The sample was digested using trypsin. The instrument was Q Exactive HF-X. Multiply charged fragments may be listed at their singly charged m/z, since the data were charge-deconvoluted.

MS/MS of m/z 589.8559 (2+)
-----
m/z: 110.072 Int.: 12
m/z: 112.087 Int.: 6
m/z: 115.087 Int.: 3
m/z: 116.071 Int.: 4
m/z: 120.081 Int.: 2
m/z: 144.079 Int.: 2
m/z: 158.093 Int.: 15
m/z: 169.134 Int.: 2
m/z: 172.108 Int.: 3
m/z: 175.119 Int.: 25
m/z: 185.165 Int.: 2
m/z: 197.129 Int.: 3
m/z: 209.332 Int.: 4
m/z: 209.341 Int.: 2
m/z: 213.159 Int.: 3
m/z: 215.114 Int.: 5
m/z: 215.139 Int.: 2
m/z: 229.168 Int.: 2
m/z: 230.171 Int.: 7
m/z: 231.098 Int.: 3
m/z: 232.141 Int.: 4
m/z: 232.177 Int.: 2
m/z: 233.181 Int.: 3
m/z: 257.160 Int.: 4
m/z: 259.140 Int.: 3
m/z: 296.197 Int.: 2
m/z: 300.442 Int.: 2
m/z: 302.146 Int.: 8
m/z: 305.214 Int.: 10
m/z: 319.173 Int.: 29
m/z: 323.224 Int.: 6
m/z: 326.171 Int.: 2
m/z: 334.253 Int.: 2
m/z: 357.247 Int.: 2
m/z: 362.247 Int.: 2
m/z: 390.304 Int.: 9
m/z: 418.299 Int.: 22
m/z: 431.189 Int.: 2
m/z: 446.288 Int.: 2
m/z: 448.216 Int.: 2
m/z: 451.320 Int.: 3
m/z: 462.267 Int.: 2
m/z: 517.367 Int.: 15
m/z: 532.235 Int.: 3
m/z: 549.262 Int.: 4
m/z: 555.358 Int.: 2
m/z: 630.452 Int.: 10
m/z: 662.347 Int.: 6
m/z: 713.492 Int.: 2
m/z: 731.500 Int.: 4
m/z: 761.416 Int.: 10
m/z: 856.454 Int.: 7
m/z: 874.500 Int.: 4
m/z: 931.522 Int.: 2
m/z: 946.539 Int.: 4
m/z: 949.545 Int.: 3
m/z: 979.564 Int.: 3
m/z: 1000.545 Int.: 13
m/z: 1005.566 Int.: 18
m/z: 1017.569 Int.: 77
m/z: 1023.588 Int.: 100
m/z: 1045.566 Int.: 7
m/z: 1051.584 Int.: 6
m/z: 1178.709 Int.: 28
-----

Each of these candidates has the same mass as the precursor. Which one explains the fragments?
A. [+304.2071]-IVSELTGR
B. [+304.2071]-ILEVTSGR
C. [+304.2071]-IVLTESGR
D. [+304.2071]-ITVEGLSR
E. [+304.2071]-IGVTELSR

Chosen: C ([+304.2071]-IVLTESGR). Looking at matched b and y ions, we get 6 for A, 5 for B, 11 for C, 3 for D and 3 for E.

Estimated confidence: 99%
Peak annotations:
imm R-NH3: 112.09
y1-NH3: 158.09
y1: 175.12
y2-NH3: 215.11
y2: 232.14
y3-NH3: 302.15
cleaved tag: 305.21
y3: 319.17
a1: 390.30
b1: 418.30
y4-NH3: 431.19
y4: 448.22
b2: 517.37
y5-NH3: 532.24
y5: 549.26
b3: 630.45
y6: 662.35
b4-H2O: 713.49
b4: 731.50
y7: 761.42
p: 1178.71